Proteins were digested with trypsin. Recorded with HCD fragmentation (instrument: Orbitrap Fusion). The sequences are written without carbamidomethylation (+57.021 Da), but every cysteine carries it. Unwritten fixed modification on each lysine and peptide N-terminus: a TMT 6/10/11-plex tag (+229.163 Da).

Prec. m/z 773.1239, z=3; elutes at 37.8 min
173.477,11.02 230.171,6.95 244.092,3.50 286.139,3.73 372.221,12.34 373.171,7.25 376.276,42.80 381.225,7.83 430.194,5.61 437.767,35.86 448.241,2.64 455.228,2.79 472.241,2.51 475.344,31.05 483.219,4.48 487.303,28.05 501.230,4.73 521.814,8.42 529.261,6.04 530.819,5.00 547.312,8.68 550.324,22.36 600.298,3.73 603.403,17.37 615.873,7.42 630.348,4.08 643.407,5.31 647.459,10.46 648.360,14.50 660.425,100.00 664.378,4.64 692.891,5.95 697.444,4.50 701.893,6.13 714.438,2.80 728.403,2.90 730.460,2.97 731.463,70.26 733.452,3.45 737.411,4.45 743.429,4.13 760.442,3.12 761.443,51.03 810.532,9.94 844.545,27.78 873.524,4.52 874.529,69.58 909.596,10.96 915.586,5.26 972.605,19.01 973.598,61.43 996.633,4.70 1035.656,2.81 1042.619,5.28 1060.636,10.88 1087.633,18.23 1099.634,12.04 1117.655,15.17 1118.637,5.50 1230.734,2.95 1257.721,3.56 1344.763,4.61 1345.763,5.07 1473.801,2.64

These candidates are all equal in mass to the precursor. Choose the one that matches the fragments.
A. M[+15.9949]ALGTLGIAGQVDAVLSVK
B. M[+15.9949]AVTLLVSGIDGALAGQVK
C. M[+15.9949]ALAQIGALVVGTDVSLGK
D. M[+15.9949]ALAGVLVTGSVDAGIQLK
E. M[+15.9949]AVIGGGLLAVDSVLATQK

It is B, M[+15.9949]AVTLLVSGIDGALAGQVK. Matches (b and y ions) = 3 for A, 20 for B, 3 for C, 5 for D and 3 for E.

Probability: 99%
Identified fragments: 376.28 = y1; 475.34 = y2; 603.40 = y3; 660.43 = y4; 731.46 = y5; 844.55 = y6; 915.59 = y7; 972.61 = y8; 1087.63 = y9; 1344.76 = y12; 448.24 = b2; 547.31 = b3; 648.36 = b4; 761.44 = b5; 874.53 = b6; 973.60 = b7; 1060.64 = b8; 1117.66 = b9; 1230.73 = b10; 1345.76 = b11; 714.44 = y5-NH3; 664.38 = y12-NH3^2; 630.35 = b4-H2O; 697.44 = b5-CH4SO; 743.43 = b5-H2O; 810.53 = b6-CH4SO; 909.60 = b7-CH4SO; 996.63 = b8-CH4SO; 1042.62 = b8-H2O; 1099.63 = b9-H2O; 733.45 = a5; 244.09 = int. DGA; 286.14 = int. GID; 373.17 = int. SGID; 230.17 = intact tag